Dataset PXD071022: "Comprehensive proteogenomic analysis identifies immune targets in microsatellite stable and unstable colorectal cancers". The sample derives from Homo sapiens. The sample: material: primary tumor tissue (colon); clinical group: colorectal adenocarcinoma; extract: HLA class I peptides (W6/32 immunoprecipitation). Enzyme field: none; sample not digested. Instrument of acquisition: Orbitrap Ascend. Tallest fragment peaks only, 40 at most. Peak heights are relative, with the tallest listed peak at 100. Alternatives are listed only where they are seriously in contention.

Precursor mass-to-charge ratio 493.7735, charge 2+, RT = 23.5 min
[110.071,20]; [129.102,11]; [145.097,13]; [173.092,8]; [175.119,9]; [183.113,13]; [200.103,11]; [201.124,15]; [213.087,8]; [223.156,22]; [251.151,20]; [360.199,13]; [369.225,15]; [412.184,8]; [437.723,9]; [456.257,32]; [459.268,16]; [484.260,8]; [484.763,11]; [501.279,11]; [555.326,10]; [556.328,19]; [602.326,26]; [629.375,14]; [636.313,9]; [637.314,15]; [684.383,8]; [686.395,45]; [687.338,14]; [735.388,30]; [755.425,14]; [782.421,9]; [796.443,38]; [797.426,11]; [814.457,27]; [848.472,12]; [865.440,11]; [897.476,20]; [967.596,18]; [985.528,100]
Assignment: TAQGGLVANR
Certainty: 99%
Also possible: none
Modifications: none
Calculated monoisotopic mass: 985.5305 Da
Precursor mass error: +2.0 ppm
Intensity explained: 25%
Backbone bonds with an ion: 6 of 9
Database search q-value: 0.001
Organism: Homo sapiens
Observed mass: 985.532 Da
Residues the ladder does not order: T1-A2, G5-L6, A8-N9
Labelled peaks: 175.119 y1, 360.199 y3, 459.268 y4, 629.375 y6, 686.395 y7, 814.457 y8, 173.092 b2, 555.326 y5-NH3, 797.426 y8-NH3, 145.097 a2, 484.763 precursor-H2O++